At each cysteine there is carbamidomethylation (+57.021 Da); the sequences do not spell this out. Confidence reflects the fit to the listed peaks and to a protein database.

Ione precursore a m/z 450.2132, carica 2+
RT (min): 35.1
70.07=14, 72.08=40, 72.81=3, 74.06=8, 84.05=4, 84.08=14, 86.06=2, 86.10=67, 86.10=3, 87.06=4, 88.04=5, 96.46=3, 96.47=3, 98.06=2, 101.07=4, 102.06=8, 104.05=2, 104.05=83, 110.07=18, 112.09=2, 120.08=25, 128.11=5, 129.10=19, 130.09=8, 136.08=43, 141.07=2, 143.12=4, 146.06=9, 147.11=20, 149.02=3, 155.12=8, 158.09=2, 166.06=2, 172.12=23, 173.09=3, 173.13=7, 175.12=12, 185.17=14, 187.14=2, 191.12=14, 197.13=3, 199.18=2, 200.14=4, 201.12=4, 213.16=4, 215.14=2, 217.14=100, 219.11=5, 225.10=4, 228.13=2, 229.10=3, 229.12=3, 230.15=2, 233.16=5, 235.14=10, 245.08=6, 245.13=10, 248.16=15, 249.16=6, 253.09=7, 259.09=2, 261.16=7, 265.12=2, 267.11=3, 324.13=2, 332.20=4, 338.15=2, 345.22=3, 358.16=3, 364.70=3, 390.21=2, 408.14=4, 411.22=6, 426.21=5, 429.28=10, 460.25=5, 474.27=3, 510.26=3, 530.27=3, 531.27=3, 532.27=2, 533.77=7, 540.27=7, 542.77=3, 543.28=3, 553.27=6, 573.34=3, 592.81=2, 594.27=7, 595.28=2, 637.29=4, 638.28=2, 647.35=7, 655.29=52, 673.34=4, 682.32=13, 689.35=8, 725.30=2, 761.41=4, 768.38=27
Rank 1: MIDEYTK
Match confidence: 0.99
Also possible: -
PTMs: none
Elemental formula: C39H62N8O14S
Calculated monoisotopic mass: 898.4106 Da
Precursor mass error: +1.4 ppm
Intensity explained: 55%
Bond coverage: 6 of 6
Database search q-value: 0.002
Protein match: Atad-3 (WBGene00112230, A0A2A6B7N8)
Fragment assignments:
ion	m/z
Imm-T	74.06
Imm-E-18	84.05
Imm-K-17	84.08
Imm-L/I	86.10
Imm-D	88.04
Imm-E	102.06
Imm-M	104.05
y1-18	129.10
y1-17	130.09
Imm-Y	136.08
y1	147.11
int(ID-28)	201.12
a2	217.14
int(ID)	229.12
y2-18	230.15
int(DE)	245.08
b2	245.13
y2	248.16
int(YT)	265.12
int(IDE)	358.16
int(DEY)	408.14
y3	411.22
y4	540.27
y5-18	637.29
y5	655.29
y6	768.38

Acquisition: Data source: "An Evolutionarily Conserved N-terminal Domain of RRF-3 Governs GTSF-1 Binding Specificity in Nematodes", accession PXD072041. The study's record names Caenorhabditis briggsae and Pristionchus pacificus. Recorded for this sample: material: whole animals (gravid adults); genotype: wild type; treatment: IgG control (rabbit IgG); time: adult; extract: immunoprecipitation. Digest: trypsin. Mass spectrometer: Q Exactive Plus. Fragmentation method: HCD.